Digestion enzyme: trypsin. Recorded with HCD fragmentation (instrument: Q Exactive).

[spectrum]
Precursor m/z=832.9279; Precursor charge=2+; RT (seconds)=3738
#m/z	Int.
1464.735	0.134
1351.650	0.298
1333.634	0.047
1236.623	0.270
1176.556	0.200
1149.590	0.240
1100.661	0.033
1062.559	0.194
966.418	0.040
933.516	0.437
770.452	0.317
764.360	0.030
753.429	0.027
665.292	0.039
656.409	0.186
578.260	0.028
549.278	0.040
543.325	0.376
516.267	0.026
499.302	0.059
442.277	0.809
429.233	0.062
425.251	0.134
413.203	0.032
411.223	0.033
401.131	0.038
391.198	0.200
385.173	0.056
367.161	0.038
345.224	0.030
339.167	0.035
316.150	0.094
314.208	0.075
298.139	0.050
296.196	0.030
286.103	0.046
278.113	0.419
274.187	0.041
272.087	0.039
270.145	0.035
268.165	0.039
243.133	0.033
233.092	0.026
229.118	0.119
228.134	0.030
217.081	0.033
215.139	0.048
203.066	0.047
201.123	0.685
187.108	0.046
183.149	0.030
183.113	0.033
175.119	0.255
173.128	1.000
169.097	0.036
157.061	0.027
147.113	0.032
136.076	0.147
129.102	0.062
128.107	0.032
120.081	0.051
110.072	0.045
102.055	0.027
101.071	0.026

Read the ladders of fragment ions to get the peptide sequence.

The neutral mass calculated from the precursor m/z 832.9279 and charge 2+ is 1663.841 Da.

With water plus a proton (19.018) as the starting point, the y ladder from the C-terminus reads:
y1 175.119: +156.101 = R
y2 274.187: +99.068 = V
y3 345.224: +71.037 = A
y4 442.277: +97.053 = P
y5 543.325: +101.048 = T
y6 656.409: +113.084 = L/I
y7 770.452: +114.043 = N
y8 933.516: +163.064 = Y
y9 1062.559: +129.043 = E
y10 1149.590: +87.031 = S
y11 1236.623: +87.033 = S
y12 1351.650: +115.027 = D
y13 1464.735: +113.085 = L/I
Final y -> MH+: 200.11 = a gap that fits L/I + S, or T + V (order open)

Stepping through the b ions from the N-terminus, beginning from a proton (1.007):
b2 201.123: +200.116 = a gap that fits L/I + S, or T + V (order open)
b3 314.208: +113.085 = L/I
b4 429.233: +115.025 = D
b5 516.267: +87.034 = S

Putting the steps together: [200.116]LDSSEYNLTPAVR. This is not a full sequence. I and L are not distinguished.

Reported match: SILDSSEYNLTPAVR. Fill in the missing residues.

- SI: calculated 200.116, observed 200.116
The peptide's calculated mass is 1663.842 Da.

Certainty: 99%
Annotated peaks: imm(E) = 102.055, imm(Y) = 136.076, internal PA = 169.097, a2 = 173.128, y1 = 175.119, b2-H2O = 183.113, b2 = 201.123, internal DS = 203.066, internal LT = 215.139, internal SE = 217.081, internal NL = 228.134, internal LD = 229.118, internal PAV = 268.165, internal TPA = 270.145, y2 = 274.187, internal YN = 278.113, b3-H2O = 296.196, internal LDS-H2O = 298.139, b3 = 314.208, internal LDS = 316.150, y3 = 345.224, internal YNL = 391.198, b4-H2O = 411.223, y4-NH3 = 425.251, b4 = 429.233, y4 = 442.277, b5 = 516.267, y5 = 543.325, y6 = 656.409, y7-NH3 = 753.429, y7 = 770.452, y8 = 933.516, y9 = 1062.559, y10 = 1149.590, y11 = 1236.623, y12-H2O = 1333.634, y12 = 1351.650, y13 = 1464.735